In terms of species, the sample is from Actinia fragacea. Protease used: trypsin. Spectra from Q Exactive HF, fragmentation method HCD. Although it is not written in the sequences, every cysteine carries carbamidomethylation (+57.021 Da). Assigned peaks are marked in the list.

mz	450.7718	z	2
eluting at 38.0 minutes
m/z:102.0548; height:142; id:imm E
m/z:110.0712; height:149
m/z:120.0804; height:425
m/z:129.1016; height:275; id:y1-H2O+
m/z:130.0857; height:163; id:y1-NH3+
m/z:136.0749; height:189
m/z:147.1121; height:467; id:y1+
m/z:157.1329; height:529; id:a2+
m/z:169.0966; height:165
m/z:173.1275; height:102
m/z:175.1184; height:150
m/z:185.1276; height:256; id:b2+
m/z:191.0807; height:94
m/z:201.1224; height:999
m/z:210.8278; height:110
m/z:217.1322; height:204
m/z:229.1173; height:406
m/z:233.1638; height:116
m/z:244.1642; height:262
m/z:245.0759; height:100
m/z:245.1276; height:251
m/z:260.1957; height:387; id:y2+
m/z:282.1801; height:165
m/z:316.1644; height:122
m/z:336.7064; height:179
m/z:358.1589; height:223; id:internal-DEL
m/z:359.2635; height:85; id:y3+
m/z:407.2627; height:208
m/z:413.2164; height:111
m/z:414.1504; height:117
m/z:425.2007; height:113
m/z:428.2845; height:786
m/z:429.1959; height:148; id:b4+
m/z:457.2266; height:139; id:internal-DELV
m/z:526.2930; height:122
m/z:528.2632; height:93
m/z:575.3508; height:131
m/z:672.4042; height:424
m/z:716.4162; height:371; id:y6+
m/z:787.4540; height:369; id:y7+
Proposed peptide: LADELVLK [99%]
Modifications: none | Calculated mass: 899.5328 Da | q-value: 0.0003 | Residues the ladder does not order: D3-E4